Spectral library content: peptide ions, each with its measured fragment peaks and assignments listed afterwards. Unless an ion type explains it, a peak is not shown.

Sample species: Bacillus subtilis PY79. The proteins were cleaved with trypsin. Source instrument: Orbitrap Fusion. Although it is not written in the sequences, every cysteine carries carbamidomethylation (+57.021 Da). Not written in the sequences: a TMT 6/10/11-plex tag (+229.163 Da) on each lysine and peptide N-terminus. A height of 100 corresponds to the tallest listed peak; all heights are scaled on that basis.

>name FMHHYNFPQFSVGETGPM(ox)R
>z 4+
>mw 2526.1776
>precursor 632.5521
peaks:
* 110.071 / 16 "H immonium"
* 120.081 / 31 "F immonium"
* 175.119 / 6 "y(1)"
* 187.072 / 4 "int(GE)"
* 226.119 / 15 "int(PQ)"
* 230.171 / 12 "tag ion"
* 355.210 / 5 "y(3)-64"
* 373.189 / 4 "int(FPQ)"
* 412.232 / 13 "y(4)-64"
* 425.183 / 6 "int(YNF)"
* 476.230 / 13 "y(4)"
* 508.282 / 9 "b(2)"
* 513.280 / 23 "y(5)-64"
* 577.279 / 11 "y(5)"
* 617.346 / 6 "a(3)"
* 642.324 / 9 "y(6)-64"
* 645.341 / 36 "b(3)"
* 699.345 / 64 "y(7)-64"
* 754.403 / 9 "a(4)"
* 763.343 / 26 "y(7)"
* 782.401 / 43 "b(4)"
* 798.414 / 16 "y(8)-64"
* 885.446 / 10 "y(9)-64"
* 917.466 / 7 "a(5)"
* 945.464 / 29 "b(5)"
* 1031.510 / 11 "a(6)"
* 1041.496 / 6 "b(6)-18"
* 1059.507 / 94 "b(6)"
* 1178.583 / 50 "a(7)"
* 1206.578 / 100 "b(7)"
* 1303.631 / 16 "b(8)"
* 1403.695 / 7 "a(9)"
* 1414.651 / 5 "b(9)-17"
* 1431.689 / 31 "b(9)"
* 1647.779 / 9 "b(11)-18"
* 1648.782 / 10 "b(11)-18 M+1"
Confidence in the match: very high

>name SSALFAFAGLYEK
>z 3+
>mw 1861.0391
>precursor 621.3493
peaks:
* 120.081 / 59 "F immonium"
* 136.076 / 14 "Y immonium"
* 191.119 / 4 "int(FA-28)"
* 219.114 / 5 "int(FA)"
* 230.171 / 26 "tag ion"
* 276.135 / 4 "int(FAG)"
* 376.277 / 35 "y(1)"
* 404.237 / 5 "b(2)"
* 447.279 / 3 "a(3)"
* 475.274 / 17 "b(3)"
* 487.310 / 4 "y(2)-18"
* 505.321 / 41 "y(2)"
* 560.361 / 5 "a(4)"
* 588.358 / 59 "b(4)"
* 668.385 / 52 "y(3)"
* 707.431 / 6 "a(5)"
* 735.427 / 70 "b(5)"
* 778.469 / 8 "a(6)"
* 781.467 / 7 "y(4)"
* 806.464 / 100 "b(6)"
* 838.490 / 24 "y(5)"
* 925.539 / 2 "a(7)"
* 953.532 / 13 "b(7)"
* 1024.573 / 6 "b(8)"
* 1081.591 / 13 "b(9)"
Confidence in the match: high

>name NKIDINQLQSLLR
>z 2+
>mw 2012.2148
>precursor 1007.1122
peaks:
* 158.093 / 5 "y(1)-17"
* 175.120 / 28 "y(1)"
* 230.171 / 63 "tag ion"
* 243.110 / 4 "int(NQ)"
* 271.178 / 6 "y(2)-17"
* 288.204 / 4 "y(2)"
* 344.214 / 10 "b(1)"
* 356.195 / 5 "int(INQ)"
* 401.290 / 5 "y(3)"
* 488.321 / 7 "y(4)"
* 616.380 / 8 "y(5)"
* 642.891 / 43 "b(7)^2+"
* 673.479 / 15 "a(2)"
* 701.474 / 24 "b(2)"
* 729.465 / 7 "y(6)"
* 786.563 / 7 "a(3)"
* 806.979 / 7 "b(10)^2+"
* 814.559 / 9 "b(3)"
* 857.525 / 8 "y(7)"
* 929.586 / 100 "b(4)"
* 954.540 / 9 "y(8)-17"
* 971.569 / 14 "y(8)"
* 998.117 / 7 "p-18^2+"
* 1042.668 / 5 "b(5)"
* 1067.631 / 4 "y(9)-17"
* 1084.650 / 82 "y(9)"
* 1156.712 / 43 "b(6)"
* 1182.647 / 5 "y(10)-17"
* 1199.678 / 19 "y(10)"
* 1256.770 / 4 "a(7)"
* 1284.771 / 13 "b(7)"
* 1312.762 / 13 "y(11)"
* 1397.852 / 35 "b(8)"
* 1525.915 / 32 "b(9)"
* 1594.939 / 32 "b(10)-18"
* 1708.016 / 7 "b(11)-18"
Confidence in the match: very high

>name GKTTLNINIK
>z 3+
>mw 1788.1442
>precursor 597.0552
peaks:
* 230.171 / 58 "tag ion"
* 376.277 / 34 "y(1)"
* 489.362 / 12 "y(2)"
* 603.405 / 26 "y(3)"
* 716.488 / 10 "y(4)"
* 830.532 / 11 "y(5)"
* 846.548 / 26 "b(4)"
* 931.639 / 22 "a(5)"
* 959.634 / 20 "b(5)"
* 1045.674 / 17 "a(6)"
* 1073.674 / 93 "b(6)"
* 1158.763 / 15 "a(7)"
* 1186.753 / 20 "b(7)"
* 1300.804 / 44 "b(8)"
* 1789.159 / 100 "p"
Confidence in the match: very high

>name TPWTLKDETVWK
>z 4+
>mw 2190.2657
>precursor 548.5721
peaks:
* 159.092 / 20 "W immonium"
* 230.171 / 53 "tag ion"
* 303.224 / 6 "a(1)"
* 331.219 / 33 "b(1)"
* 376.277 / 64 "y(1)"
* 473.293 / 8 "int(KD)"
* 545.329 / 22 "y(2)-17"
* 562.357 / 100 "y(2)"
* 586.380 / 5 "int(LKD)"
* 602.339 / 4 "int(KDE)"
* 614.353 / 16 "b(3)"
* 661.426 / 13 "y(3)"
* 687.422 / 8 "int(TLKD)"
* 697.389 / 12 "b(4)-18"
* 762.473 / 9 "y(4)"
* 899.501 / 4 "b(11)-18^2+"
* 1185.744 / 23 "b(6)"
* 1300.771 / 46 "b(7)"
* 1363.802 / 7 "y(7)"
* 1401.821 / 12 "a(8)"
* 1429.808 / 60 "b(8)"
* 1476.886 / 8 "y(8)"
* 1502.865 / 15 "a(9)"
* 1512.852 / 40 "b(9)-18"
* 1530.862 / 31 "b(9)"
Confidence in the match: very high